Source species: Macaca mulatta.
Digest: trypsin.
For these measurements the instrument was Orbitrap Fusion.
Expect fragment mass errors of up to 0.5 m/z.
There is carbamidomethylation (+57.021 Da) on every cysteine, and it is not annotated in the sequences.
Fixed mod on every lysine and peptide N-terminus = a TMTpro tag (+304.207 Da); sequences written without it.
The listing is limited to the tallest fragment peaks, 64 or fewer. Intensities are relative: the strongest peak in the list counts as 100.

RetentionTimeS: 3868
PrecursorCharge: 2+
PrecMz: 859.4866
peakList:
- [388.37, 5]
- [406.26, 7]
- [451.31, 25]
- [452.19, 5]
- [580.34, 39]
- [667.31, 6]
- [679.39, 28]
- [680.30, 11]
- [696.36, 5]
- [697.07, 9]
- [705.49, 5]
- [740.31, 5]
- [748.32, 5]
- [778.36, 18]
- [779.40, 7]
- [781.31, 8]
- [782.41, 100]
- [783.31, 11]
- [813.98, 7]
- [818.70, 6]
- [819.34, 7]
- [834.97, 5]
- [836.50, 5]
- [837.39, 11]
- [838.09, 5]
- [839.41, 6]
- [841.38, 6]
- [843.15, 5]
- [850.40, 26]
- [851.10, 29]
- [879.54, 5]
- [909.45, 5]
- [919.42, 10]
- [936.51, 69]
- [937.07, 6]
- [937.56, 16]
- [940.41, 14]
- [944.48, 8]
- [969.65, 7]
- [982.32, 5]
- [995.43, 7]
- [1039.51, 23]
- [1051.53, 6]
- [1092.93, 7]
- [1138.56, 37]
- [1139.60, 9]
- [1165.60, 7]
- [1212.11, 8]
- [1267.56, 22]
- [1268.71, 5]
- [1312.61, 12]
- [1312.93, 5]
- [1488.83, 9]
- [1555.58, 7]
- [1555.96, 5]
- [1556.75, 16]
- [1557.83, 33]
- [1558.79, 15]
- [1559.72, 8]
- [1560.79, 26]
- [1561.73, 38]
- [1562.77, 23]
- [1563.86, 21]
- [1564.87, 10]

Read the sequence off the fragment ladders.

The precursor's neutral mass is 1716.959 Da, given m/z 859.4866 and charge 2+.

In the y series, reading runs from the C-terminus and begins at water plus a proton (19.018):
y1 451.31: +432.29 = K(+304.21)
y2 580.34: +129.03 = E
y3 679.39: +99.05 = V
y4 778.36: +98.97 = V
y5 879.54: +101.18 = T
y6 936.51: +56.97 = G
y7 1051.53: +115.02 = D
y8 1165.60: +114.07 = N
y9 1312.61: +147.01 = F
From the last y ion to the whole peptide (MH+): 405.36 = T with the terminal +304.21

b-ion ladder, read starting at the N-terminus, from a single proton (1.007):
b1 406.26: +405.25 = T with the terminal +304.21
b3 667.31: +261.05 = tentatively C(+57.02) + T, or F + N, or M(+15.99) + N, order unknown
b4 782.41: +115.10 = D
b5 839.41: +57.00 = G
b6 940.41: +101.00 = T
b7 1039.51: +99.10 = V
b8 1138.56: +99.05 = V
b9 1267.56: +129.00 = E
Delta (MH+ - H2O - last b): 432.40 = K(+304.21)

Peptide match TFNDGTVVEK; calc. mass 1716.954 Da.

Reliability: 99%
Peak identities: 451.31 = y1; 580.34 = y2; 679.39 = y3; 778.36 = y4; 879.54 = y5; 936.51 = y6; 1051.53 = y7; 1165.60 = y8; 1312.61 = y9; 406.26 = b1; 667.31 = b3; 782.41 = b4; 839.41 = b5; 940.41 = b6; 1039.51 = b7; 1138.56 = b8; 1267.56 = b9; 919.42 = y6-NH3; 850.40 = parent-H2O^2+; 452.19 = y1 isotope; 680.30 = y3 isotope; 779.40 = y4 isotope; 783.31 = b4 isotope; 1139.60 = b8 isotope; 1268.71 = b9 isotope